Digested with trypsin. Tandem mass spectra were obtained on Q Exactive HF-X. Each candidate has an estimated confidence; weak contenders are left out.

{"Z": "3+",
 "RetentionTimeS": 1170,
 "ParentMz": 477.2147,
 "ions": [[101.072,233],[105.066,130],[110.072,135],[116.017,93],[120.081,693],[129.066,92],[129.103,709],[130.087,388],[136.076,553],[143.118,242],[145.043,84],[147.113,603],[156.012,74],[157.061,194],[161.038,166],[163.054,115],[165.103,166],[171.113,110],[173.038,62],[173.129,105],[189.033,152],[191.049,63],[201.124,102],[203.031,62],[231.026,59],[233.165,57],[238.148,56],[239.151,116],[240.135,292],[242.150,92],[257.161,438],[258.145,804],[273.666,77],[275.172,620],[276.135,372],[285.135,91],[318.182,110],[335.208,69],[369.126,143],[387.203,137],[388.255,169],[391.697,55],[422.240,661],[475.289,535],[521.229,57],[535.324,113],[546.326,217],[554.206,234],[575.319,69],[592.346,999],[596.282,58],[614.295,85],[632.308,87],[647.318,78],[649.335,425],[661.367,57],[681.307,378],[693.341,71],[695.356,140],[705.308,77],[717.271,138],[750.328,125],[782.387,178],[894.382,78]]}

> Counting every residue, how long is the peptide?
The peptide has 11 residues.

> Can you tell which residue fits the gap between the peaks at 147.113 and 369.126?
Subtraction gives 222.013, which matches the residue mass of cysteine (C) with cysteinylation (222.013).

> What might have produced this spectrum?
IFHESVYGQC(cys)K
Match confidence: probable, 90%

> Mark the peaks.
mz,ion
147.11,y1
369.13,y2
554.21,y4
717.27,y5
614.30,b5
129.10,y1-H2O
130.09,y1-NH3
596.28,b5-H2O
695.36,b6-H2O
233.17,a2
101.07,Q immonium
110.07,H immonium
120.08,F immonium
136.08,Y immonium

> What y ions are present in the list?
y1, y2, y4 and y5.

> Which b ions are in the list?
b5.

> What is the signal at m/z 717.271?
Assignment for m/z 717.271: y5, i.e. the last 5 residues (YGQCK), charge 1+.

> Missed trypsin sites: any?
Missed cleavages: none.